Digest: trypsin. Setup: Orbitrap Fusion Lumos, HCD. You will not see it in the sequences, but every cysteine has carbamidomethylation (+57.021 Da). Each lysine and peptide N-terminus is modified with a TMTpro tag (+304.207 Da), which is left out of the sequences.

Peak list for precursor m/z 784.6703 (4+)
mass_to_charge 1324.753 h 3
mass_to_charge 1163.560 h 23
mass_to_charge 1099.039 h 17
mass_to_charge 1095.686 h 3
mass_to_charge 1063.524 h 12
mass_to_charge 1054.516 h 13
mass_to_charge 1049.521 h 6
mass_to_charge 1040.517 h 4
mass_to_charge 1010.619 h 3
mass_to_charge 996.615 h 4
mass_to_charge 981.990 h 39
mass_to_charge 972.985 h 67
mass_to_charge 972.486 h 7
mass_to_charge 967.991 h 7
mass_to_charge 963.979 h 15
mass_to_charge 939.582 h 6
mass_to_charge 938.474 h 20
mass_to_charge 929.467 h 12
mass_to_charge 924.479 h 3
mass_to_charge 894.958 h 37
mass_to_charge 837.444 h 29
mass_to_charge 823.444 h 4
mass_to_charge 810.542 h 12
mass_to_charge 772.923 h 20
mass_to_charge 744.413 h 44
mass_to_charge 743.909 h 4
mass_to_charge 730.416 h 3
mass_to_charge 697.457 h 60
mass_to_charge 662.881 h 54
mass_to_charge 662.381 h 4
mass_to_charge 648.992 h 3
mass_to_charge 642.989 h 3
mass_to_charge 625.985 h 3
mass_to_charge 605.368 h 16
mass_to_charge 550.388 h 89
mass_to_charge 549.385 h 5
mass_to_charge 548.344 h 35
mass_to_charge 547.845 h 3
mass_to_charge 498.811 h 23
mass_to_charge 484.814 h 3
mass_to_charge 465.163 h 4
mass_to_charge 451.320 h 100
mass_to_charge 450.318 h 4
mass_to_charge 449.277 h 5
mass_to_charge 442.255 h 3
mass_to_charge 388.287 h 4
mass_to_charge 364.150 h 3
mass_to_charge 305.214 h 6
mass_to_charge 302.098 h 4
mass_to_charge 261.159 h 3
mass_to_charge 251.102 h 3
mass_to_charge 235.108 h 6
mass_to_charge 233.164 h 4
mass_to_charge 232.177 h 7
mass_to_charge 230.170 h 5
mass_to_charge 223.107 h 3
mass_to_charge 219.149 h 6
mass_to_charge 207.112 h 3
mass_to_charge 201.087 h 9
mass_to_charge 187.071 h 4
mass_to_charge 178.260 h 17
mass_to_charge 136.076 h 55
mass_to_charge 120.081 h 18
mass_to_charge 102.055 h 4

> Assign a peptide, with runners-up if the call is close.
1. CKVVNDYGEDSSYAELFVK, probability 0.99

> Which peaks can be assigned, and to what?
imm(E) at 102.055; imm(F) at 120.081; imm(Y) at 136.076; int. GE at 187.071; int. AE at 201.087; int. YA-CO at 207.112; int. SY-CO at 223.107; int. LF-CO at 233.164; int. YA at 235.108; int. SY at 251.102; int. LF at 261.159; int. GED at 302.098; cleaved tag at 305.214; int. YAE at 364.150; b2++ at 449.277; y1+ at 451.320; int. DYGE at 465.163; b3++ at 498.811; b4++ at 548.344; y2+ at 550.388; b5++ at 605.368; b6++ at 662.881; y3+ at 697.457; b7++ at 744.413; b8++ at 772.923; y4+ at 810.542; b9++ at 837.444; b10++ at 894.958; b11-H2O++ at 929.467; b11++ at 938.474; y5+ at 939.582; b12-H2O++ at 972.985; b12++ at 981.990; b3+ at 996.615; y6+ at 1010.619; b13-H2O++ at 1054.516; b13++ at 1063.524; b4+ at 1095.686; b14++ at 1099.039; b15++ at 1163.560; b6+ at 1324.753

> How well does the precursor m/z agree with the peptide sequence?
With a calculated m/z of 784.6677, the error comes to +3.3 ppm.

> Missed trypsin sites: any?
1, namely after K2.

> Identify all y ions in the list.
y1, y2, y3, y4, y5 and y6.